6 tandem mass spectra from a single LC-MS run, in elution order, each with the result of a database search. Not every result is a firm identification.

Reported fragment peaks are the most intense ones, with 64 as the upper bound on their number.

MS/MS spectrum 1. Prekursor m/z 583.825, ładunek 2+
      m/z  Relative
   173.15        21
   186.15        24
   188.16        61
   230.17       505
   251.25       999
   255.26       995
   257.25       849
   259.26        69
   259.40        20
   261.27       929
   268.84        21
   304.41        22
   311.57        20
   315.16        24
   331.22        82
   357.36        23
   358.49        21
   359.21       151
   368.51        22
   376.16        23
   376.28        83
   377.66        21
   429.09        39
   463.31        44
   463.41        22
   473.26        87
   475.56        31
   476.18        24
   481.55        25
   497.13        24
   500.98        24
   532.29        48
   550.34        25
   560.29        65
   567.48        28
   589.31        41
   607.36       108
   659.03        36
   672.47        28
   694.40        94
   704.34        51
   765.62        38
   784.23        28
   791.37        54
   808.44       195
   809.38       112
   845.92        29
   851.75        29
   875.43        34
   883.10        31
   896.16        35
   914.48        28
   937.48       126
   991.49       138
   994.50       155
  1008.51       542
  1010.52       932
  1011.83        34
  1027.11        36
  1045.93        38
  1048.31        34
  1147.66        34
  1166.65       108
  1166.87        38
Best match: [TMT6plex]-ENSGSSK[TMT6plex]
Estimated probability: 0.90
Monoisotopic mass: 1165.6345 Da; Protein's organism: Mytilus galloprovincialis; Neutral mass: 1165.635 Da; Order not fixed by the main ion series: none
Fragment ions:
| m/z | ion |
|---|---|
| 230.17 | cleaved tag |
| 808.44 | y6 |
| 359.21 | b1 |
| 1166.65 | precursor |
| 607.36 | y4 |
| 694.40 | y5 |
| 473.26 | b2 |
| 376.28 | y1 |
| 331.22 | a1 |
| 560.29 | b3 |
| 791.37 | b6 |
| 704.34 | b5 |
| 532.29 | a3 |
| 463.31 | y2 |
| 550.34 | y3 |

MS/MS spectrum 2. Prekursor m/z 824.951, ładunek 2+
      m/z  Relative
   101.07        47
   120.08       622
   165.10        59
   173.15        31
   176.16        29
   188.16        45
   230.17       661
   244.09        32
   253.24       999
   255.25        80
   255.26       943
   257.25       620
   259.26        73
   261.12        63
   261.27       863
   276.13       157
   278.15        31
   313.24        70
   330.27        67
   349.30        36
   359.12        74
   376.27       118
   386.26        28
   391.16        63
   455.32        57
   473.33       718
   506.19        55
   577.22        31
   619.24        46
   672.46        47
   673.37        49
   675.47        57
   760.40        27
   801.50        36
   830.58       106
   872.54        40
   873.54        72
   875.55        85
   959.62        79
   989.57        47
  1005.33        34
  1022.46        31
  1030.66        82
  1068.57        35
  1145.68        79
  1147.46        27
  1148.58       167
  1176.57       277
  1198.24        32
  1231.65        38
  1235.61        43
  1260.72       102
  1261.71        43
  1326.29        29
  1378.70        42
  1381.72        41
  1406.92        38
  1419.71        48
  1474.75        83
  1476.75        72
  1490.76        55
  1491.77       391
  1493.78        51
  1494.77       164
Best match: [Acetyl]-AFQDDAEK[TMT6plex]PK[TMT6plex]
Estimated probability: 0.99
Monoisotopic mass: 1647.8874 Da; Neutral mass: 1647.887 Da; Order not fixed by the main ion series: A1-F2
Fragment ions:
| m/z | ion |
|---|---|
| 473.33 | y2 |
| 230.17 | cleaved tag |
| 120.08 | F immonium |
| 1176.57 | b8 |
| 1148.58 | a8 |
| 376.27 | y1 |
| 830.58 | y3 |
| 1260.72 | y7 |
| 1030.66 | y5 |
| 959.62 | y4 |
| 1145.68 | y6 |
| 359.12 | internal-QDD |
| 391.16 | internal-FQD |
| 261.12 | b2 |
| 455.32 | y2-18 |
| 506.19 | internal-FQDD |
| 673.37 | internal-DAEK[TMT6plex] |
| 101.07 | Q immonium |
| 619.24 | b5 |

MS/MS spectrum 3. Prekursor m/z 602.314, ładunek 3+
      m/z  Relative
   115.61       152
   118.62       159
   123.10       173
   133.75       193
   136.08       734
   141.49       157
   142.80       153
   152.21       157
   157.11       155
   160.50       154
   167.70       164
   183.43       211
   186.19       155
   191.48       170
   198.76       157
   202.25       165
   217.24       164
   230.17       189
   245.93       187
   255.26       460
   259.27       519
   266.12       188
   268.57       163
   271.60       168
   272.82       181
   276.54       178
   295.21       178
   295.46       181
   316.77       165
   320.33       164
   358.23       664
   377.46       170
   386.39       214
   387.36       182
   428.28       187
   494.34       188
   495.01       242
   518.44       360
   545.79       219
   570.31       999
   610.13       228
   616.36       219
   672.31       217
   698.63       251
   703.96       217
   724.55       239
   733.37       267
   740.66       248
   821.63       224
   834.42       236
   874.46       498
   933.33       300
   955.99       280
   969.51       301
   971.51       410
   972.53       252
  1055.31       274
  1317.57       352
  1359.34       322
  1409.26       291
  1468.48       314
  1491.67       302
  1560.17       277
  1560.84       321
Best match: [TMT6plex]-QPDYTPTEQDILR
Estimated probability: 0.90
Monoisotopic mass: 1803.9206 Da; Protein's organism: Mytilus galloprovincialis; Neutral mass: 1803.920 Da; Order not fixed by the main ion series: P2-D3, T7-R13
Fragment ions:
| m/z | ion |
|---|---|
| 570.31 | b3 |
| 136.08 | Y immonium |
| 358.23 | b1 |
| 874.46 | y7 |
| 971.51 | y8 |
| 733.37 | b4 |
| 834.42 | b5 |
| 230.17 | cleaved tag |
| 157.11 | y1-18 |

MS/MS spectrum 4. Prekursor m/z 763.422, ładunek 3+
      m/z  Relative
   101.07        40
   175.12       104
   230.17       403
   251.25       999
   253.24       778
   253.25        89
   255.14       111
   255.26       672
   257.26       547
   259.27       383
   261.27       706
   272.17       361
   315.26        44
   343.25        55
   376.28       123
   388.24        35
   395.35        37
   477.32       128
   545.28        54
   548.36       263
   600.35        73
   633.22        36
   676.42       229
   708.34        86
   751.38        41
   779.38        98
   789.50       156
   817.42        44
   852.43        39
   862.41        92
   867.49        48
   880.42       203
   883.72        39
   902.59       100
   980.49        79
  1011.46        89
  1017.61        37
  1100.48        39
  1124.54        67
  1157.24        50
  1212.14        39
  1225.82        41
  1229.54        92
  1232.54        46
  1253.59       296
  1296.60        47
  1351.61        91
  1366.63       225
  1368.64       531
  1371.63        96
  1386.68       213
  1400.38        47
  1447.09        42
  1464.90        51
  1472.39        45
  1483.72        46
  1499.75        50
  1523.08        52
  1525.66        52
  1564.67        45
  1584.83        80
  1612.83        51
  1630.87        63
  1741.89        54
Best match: [TMT6plex]-LQEQREEEDILQATK[TMT6plex]
Estimated probability: 0.99
Monoisotopic mass: 2287.2425 Da; Protein's organism: Mytilus galloprovincialis; Neutral mass: 2287.244 Da; Order not fixed by the main ion series: Q2-E3, Q4-E8
Fragment ions:
| m/z | ion |
|---|---|
| 230.17 | cleaved tag |
| 548.36 | y3 |
| 676.42 | y4 |
| 1386.68 | b9 |
| 789.50 | y5 |
| 477.32 | y2 |
| 376.28 | y1 |
| 902.59 | y6 |
| 600.35 | b3 |
| 343.25 | b1 |
| 1612.83 | b11 |
| 1499.75 | b10 |
| 867.49 | b5-17 |
| 315.26 | a1 |
| 101.07 | Q immonium |
| 1017.61 | y7 |

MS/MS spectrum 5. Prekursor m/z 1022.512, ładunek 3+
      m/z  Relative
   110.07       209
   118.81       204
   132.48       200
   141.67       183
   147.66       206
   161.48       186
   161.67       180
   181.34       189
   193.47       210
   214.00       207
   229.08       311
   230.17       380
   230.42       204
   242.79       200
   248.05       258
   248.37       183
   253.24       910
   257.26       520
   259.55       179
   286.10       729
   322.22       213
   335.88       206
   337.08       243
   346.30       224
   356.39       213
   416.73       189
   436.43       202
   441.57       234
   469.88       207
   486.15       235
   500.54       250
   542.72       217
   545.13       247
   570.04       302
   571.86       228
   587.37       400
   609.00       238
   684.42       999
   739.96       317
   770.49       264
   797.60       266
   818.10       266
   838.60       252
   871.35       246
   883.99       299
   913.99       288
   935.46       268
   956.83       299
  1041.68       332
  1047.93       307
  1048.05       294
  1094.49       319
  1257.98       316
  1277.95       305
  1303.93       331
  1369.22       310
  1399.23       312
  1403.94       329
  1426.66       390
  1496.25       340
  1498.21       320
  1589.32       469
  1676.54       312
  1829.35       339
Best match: [Acetyl]-ADGINPQSNFVDEHLDDDK[TMT6plex]PPGGK[TMT6plex]
Estimated probability: 0.60
Competing matches: something else (0.40)
Neutral mass: 3064.514 Da
Fragment ions:
| m/z | ion |
|---|---|
| 684.42 | y5 |
| 286.10 | b3 |
| 587.37 | y4 |
| 230.17 | cleaved tag |
| 1041.68 | y6 |
| 229.08 | b2 |
| 110.07 | H immonium |

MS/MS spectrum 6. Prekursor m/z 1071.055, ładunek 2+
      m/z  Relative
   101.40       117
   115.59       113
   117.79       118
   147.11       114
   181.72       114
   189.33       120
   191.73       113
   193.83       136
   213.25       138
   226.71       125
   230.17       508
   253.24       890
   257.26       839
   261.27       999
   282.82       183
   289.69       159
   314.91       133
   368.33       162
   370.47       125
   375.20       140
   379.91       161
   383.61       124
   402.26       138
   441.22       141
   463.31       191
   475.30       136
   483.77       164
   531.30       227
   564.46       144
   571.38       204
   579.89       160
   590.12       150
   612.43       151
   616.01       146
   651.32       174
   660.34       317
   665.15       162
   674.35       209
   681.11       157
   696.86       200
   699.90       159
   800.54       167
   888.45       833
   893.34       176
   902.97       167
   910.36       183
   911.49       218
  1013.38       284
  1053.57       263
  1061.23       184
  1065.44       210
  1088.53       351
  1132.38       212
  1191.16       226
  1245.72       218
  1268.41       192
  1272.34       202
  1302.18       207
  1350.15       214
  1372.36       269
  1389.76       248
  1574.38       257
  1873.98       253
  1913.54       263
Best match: [TMT6plex]-TAEELDAELEAYNSK[TMT6plex]
Estimated probability: 0.90
Monoisotopic mass: 2140.0941 Da; Protein's organism: Mytilus galloprovincialis; Neutral mass: 2140.095 Da; Order not fixed by the main ion series: T1-A2, L5-D6, A7-E8, L9-N13, S14-K15
Fragment ions:
| m/z | ion |
|---|---|
| 888.45 | b6 |
| 230.17 | cleaved tag |
| 1088.53 | b8 |
| 660.34 | b4 |
| 1053.57 | y7 |
| 531.30 | b3 |
| 463.31 | y2 |
| 402.26 | b2 |

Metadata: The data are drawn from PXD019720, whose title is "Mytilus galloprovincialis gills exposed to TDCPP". The sample is from Mytilus galloprovincialis. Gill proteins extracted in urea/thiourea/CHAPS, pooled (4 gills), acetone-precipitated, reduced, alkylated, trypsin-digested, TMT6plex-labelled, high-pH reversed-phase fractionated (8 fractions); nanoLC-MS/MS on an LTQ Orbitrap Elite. The sample: run type: fraction series; material: gills; mixed conditions: control, solvent control (acetone) and TDCPP 10 µg/L at 7 and 28 days; extract: high pH reversed-phase peptide fraction; fraction: fraction 2. The digest was prepared with trypsin. These spectra were measured on LTQ Orbitrap Elite.